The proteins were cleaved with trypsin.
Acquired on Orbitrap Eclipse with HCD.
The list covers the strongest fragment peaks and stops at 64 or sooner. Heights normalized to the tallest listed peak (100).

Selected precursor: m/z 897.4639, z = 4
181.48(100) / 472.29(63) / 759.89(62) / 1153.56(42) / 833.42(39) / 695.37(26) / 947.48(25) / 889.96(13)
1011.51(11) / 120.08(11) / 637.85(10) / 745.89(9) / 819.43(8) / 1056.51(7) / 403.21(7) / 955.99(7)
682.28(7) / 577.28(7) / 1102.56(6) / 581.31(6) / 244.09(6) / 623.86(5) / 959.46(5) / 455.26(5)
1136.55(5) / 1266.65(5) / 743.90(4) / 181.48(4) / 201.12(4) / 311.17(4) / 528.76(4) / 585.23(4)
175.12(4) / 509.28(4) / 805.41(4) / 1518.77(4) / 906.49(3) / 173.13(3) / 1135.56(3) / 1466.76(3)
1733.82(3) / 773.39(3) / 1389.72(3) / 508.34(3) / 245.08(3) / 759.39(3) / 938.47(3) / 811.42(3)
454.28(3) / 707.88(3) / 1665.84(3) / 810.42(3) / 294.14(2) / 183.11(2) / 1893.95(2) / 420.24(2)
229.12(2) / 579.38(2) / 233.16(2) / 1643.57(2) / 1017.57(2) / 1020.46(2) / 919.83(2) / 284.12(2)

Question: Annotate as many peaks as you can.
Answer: 175.12 y1; 472.29 y4; 773.39 y6; 959.46 y8; 1056.51 y9; 528.76 y9^2; 1153.56 y10; 577.28 y10^2; 1266.65 y11; 1466.76 y13; 420.24 b1; 805.41 b4; 403.21 b4^2; 1017.57 b6; 509.28 b6^2; 581.31 b8^2; 637.85 b9^2; 1389.72 b10; 695.37 b10^2; 1518.77 b11; 759.89 b11^2; 1665.84 b12; 833.42 b12^2; 889.96 b13^2; 1893.95 b14; 947.48 b14^2; 1011.51 b15^2; 454.28 y4-18; 455.26 y4-17; 1135.56 y10-18; 1136.55 y10-17; 938.47 b14-18^2; 1102.56 b17-18^2; 173.13 internal VT-28; 183.11 internal VT-18; 201.12 internal VT; 229.12 internal DL; 244.09 internal DQ; 245.08 internal DE; 284.12 internal PGE; 585.23 internal PGEWD; 682.28 internal PPGEWD; 120.08 imm. F

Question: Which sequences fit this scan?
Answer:
1. [TMTpro]-DRNDLVSGIDEFLDQVTVLPPGEWDPSIR: 0.99

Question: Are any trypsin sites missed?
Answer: Missed after R2; count 1.